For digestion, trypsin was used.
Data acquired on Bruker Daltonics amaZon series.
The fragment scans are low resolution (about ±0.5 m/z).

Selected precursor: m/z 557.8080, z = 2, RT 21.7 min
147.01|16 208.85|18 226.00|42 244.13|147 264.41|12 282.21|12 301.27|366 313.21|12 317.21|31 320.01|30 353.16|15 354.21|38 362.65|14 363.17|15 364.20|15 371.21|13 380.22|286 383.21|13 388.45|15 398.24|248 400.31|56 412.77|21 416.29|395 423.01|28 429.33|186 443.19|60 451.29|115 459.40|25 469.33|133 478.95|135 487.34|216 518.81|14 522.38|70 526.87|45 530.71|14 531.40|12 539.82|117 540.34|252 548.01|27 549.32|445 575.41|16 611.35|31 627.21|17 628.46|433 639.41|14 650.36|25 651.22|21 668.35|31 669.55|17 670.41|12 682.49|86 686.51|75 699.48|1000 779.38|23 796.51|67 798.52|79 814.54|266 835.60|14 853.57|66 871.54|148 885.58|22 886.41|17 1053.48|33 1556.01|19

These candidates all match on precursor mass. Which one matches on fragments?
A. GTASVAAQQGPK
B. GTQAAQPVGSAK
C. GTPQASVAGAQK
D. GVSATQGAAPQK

A.

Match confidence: 0.99
Fragment annotation:
- y_2, 244.13
- y_3, 301.27
- y_4, 429.33
- y_6, 628.46
- y_7, 699.48
- y_8, 798.52
- y_9, 885.58
- y_9++, 443.19
- y_10++, 478.95
- b_4, 317.21
- b_5, 416.29
- b_6, 487.34
- b_8, 686.51
- b_9, 814.54
- b_10, 871.54
- y_6-NH3, 611.35
- y_7-NH3, 682.49
- b_5-H2O, 398.24
- b_6-H2O, 469.33
- b_8-H2O, 668.35
- b_9-H2O, 796.51
- b_10-H2O, 853.57
- a_6, 459.40
- b_7-H2O or y_5-NH3, 540.34